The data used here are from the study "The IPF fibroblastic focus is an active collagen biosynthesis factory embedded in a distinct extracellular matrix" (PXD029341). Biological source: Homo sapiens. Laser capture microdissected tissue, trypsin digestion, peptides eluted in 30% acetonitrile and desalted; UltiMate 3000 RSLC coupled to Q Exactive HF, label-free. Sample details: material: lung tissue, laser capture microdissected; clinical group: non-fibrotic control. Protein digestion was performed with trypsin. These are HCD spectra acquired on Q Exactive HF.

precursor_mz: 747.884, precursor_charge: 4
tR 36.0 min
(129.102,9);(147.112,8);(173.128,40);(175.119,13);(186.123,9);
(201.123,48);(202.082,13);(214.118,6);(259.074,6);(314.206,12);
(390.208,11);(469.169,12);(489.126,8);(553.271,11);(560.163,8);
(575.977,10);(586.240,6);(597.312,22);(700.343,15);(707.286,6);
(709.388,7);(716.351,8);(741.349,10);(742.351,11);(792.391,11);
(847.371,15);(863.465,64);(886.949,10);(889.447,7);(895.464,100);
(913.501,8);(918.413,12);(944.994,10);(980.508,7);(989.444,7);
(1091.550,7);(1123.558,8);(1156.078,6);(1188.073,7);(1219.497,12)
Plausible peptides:
* SLLSNVEGDNAVPM[+15.9949]QHNNRPTQPLKGR, 90%
PTMs: oxidation on M14 | Formula: C124H206N42O42S | Monoisotopic mass: 2987.4996 Da | Cleavages seen: 9 of 26 | From protein: Carbonic anhydrase 1 (CA1, P00915) | Observed mass: 2987.507 Da | Stretches of unproven order: S1-L2, S4-V6, G8-N10, P13-Q15, H16-G26
Matched peaks:
175.12  y1
709.39  y12^2+
895.46  y15^2+
597.31  y15^3+
944.99  y16^2+
980.51  y17^2+
1123.56  y20^2+
1188.07  y21^2+
792.39  y21^3+
201.12  b2
314.21  b3
863.47  y15-64^2+
886.95  y15-17^2+
1156.08  y21-64^2+
173.13  a2
186.12  int KG
202.08  int SN
214.12  int NV